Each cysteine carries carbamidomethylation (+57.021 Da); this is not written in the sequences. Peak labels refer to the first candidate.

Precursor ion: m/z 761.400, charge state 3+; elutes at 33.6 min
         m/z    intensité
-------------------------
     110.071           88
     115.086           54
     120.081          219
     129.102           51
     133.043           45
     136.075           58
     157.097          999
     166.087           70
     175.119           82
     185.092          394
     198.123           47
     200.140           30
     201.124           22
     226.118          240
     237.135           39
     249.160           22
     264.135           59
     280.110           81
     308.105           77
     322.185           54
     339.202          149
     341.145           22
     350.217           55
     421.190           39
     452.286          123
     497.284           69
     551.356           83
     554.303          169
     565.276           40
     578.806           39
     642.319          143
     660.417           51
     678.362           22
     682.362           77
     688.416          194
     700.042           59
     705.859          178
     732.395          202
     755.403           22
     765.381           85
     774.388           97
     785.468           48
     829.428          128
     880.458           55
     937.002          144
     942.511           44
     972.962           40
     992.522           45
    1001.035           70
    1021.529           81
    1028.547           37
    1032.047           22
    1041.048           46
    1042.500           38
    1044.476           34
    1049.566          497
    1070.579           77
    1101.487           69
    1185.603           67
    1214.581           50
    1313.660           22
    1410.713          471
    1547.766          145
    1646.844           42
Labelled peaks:
mz,ion
175.12,y1 +R
497.28,y5
554.30,y6 +G
682.36,y7 +Q
829.43,y8 +F
942.51,y9 +L
1070.58,y10 +Q
1185.60,y11 +D
1313.66,y12 +Q
1410.71,y13 +P
705.86,y13^2+
1547.77,y14 +H
774.39,y14^2+
1646.84,y15 +V
880.46,y16^2+ +L
937.00,y17^2+ +I
1001.04,y18^2+ +Q
1049.57,y19^2+ +P
700.04,y19^3+
732.40,y20^3+ +P
185.09,b2 +SP
765.38,y14-18^2+
992.52,y18-17^2+
1041.05,y19-17^2+
264.14,b3-18
157.10,a2
755.40,prec-18^3+
198.12,internal-PQ-28
226.12,internal-PQ
237.14,internal-VH
339.20,internal-PQI
341.15,internal-PQD
350.22,internal-LVH
452.29,internal-PQIL
551.36,internal-PQILV
688.42,internal-PQILVH
110.07,immonium H
120.08,immonium F
Candidate peptides:
- SPPQILVHPQDQLFQGPGPAR (90%)
Theoretical neutral mass: 2281.1967 Da; Matched intensity: 81%; Protein: Roundabout homolog 4 (ROBO4, Q8WZ75); Neutral mass: 2281.178 Da; Residues whose order the peaks leave open: P17-A20

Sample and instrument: In terms of species, the sample is from Homo sapiens. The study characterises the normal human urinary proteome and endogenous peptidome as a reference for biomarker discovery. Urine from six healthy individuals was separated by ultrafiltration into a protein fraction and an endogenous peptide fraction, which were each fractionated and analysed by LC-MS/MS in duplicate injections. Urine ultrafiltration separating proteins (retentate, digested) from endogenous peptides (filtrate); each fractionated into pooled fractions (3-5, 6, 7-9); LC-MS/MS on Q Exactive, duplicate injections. Sample conditions: material: urine; clinical group: healthy; extract: protein fraction (ultrafiltration retentate, digested); fraction: fraction 3-5; method: LC-MS/MS, Q Exactive. Fragmentation type: HCD.